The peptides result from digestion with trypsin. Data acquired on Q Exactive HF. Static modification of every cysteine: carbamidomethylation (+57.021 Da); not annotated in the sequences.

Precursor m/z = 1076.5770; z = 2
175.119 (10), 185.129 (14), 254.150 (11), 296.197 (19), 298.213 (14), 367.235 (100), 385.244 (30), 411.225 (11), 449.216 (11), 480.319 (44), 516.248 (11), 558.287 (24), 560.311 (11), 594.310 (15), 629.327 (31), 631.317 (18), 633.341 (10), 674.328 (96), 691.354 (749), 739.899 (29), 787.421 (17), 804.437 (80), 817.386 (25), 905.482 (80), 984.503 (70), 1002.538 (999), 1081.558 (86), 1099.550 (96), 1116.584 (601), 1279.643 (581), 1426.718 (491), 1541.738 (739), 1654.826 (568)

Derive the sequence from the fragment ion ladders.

Since the precursor at m/z 1076.5770 has charge 2+, its neutral mass is 2151.139 Da.

We read the y series from the C-terminus, starting from water plus a proton (19.018):
y1 175.119: +156.101 = R
y ion 691.354: +516.235 = unidentified residues
y ion 804.437: +113.083 = L/I
y ion 905.482: +101.045 = T
y ion 1002.538: +97.056 = P
y ion 1116.584: +114.046 = N
y ion 1279.643: +163.059 = Y
y ion 1426.718: +147.075 = F
y ion 1541.738: +115.020 = D
y ion 1654.826: +113.088 = L/I
From: last y ion; to: whole peptide (MH+); difference: 497.32 = unidentified residues

With a proton (1.007) as the starting point, the b ladder from the N-terminus reads:
b2 185.129: +184.122 = a gap that could be A + L/I
b3 298.213: +113.084 = L/I
b4 385.244: +87.031 = S

From b 385.244, y 1654.826 and the neutral mass: 113.08 = L/I

Putting the steps together: <gap 184.122>LSLLDFYNPTL<gap 516.235>R. This is not a full sequence. I and L are not distinguished.

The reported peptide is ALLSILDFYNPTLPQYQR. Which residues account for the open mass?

The gap of 184.122 is AL, calculated 184.121.
The gap of 516.235 is PQYQ, calculated 516.233.
Peptide mass: 2151.136 Da (calculated).

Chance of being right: 0.99
Interpreted peaks: 175.119 [y1], 691.354 [y5], 804.437 [y6], 905.482 [y7], 1002.538 [y8], 1116.584 [y9], 1279.643 [y10], 1426.718 [y11], 1541.738 [y12], 1654.826 [y13], 185.129 [b2], 298.213 [b3], 385.244 [b4], 449.216 [y3-NH3], 674.328 [y5-NH3], 1099.550 [y9-NH3], 631.317 [y10-H2O^2], 367.235 [b4-H2O], 480.319 [b5-H2O]